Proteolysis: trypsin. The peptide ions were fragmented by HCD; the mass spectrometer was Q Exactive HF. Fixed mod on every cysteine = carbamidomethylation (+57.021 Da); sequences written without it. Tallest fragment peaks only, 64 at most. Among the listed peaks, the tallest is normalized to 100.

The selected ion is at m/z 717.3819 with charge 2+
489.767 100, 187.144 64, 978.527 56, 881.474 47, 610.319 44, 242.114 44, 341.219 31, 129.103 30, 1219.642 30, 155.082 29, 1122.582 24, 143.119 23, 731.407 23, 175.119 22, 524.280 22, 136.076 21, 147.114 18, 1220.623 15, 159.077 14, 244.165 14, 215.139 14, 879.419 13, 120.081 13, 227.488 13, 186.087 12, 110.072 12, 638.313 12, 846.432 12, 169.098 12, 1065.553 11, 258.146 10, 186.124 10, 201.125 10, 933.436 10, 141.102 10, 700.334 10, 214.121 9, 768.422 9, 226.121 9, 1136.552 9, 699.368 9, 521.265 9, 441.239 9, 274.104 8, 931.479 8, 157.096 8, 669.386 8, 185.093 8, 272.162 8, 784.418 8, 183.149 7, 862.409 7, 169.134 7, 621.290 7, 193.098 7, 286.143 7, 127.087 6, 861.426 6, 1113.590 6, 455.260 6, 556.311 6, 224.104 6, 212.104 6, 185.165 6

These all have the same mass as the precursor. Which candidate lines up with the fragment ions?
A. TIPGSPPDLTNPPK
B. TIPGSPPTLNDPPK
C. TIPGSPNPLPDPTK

Answer: A
Matches (b and y ions) = 16 for A, 13 for B and 10 for C.

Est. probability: 99%
Assignments: 127.087: PG-CO internal, 129.103: y(1)-H2O, 147.114: y(1), 155.082: PG internal, 157.096: SP-CO internal, 185.093: SP internal, 187.144: a(2), 212.104: NP internal, 215.139: b(2), 224.104: PGS-H2O internal, 242.114: PGS internal, 244.165: y(2), 341.219: y(3), 441.239: y(8)^2, 455.260: y(4), 489.767: y(9)^2, 524.280: y(10)-H2O^2, 556.311: y(5), 610.319: y(12)^2, 638.313: PPDLTN internal, 669.386: y(6), 784.418: y(7), 881.474: y(8), 978.527: y(9), 1065.553: y(10), 1122.582: y(11), 1219.642: y(12)